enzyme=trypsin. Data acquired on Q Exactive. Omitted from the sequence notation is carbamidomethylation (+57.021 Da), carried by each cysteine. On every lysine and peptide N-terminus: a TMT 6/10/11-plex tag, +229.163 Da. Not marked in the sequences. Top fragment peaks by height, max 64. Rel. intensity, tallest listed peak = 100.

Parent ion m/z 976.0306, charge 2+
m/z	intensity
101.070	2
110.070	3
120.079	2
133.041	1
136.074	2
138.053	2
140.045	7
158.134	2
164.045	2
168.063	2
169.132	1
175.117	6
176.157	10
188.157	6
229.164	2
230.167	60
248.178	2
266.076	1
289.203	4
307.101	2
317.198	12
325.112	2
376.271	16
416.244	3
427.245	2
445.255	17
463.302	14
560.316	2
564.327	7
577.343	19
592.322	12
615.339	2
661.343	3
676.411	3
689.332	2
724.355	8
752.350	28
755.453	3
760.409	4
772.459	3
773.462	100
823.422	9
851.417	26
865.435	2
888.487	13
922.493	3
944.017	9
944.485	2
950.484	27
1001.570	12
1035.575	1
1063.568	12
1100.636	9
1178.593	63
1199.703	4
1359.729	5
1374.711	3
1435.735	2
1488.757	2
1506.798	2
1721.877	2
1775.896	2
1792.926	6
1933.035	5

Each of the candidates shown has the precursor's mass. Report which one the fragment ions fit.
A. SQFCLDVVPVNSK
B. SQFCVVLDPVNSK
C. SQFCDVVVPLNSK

Best fit: B
b and y ions matched in the spectrum: 16 for A, 21 for B and 12 for C.

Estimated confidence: 0.99
Annotation: imm Q 101.070, imm F 120.079, imm C(cam) 133.041, tag ion 230.167, a1 289.203, b1 317.198, y1 376.271, b2-18 427.245, b2 445.255, y2 463.302, y3-17 560.316, a3 564.327, y3 577.343, b3 592.322, y4 676.411, a4 724.355, b4 752.350, y5-18 755.453, y5 773.462, a5 823.422, b5 851.417, y6 888.487, a6 922.493, b6 950.484, y7 1001.570, a7 1035.575, b7 1063.568, y8 1100.636, b8 1178.593, y9 1199.703, y10 1359.729, b10 1374.711, b11 1488.757, y11 1506.798